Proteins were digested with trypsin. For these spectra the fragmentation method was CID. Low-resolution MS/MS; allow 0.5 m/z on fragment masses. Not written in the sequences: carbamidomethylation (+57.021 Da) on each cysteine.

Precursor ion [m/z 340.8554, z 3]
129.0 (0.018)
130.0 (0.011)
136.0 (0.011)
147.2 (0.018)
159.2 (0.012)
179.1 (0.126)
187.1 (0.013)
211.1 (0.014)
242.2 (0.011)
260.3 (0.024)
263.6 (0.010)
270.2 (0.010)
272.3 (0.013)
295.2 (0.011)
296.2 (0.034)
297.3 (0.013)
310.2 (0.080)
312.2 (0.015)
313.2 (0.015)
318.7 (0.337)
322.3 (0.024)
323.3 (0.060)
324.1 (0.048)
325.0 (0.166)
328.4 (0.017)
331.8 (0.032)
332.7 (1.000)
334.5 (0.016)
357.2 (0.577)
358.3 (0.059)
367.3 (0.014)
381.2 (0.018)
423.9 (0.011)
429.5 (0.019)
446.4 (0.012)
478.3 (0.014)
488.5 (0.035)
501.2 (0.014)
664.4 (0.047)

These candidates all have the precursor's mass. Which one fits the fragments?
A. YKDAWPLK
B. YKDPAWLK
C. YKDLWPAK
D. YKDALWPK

A

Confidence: 99%
Peak annotations: b5++ 332.7, y3+ 357.2, y3++ 179.1, y3+ 13C 358.3, b5+ 664.4, y2+ 260.3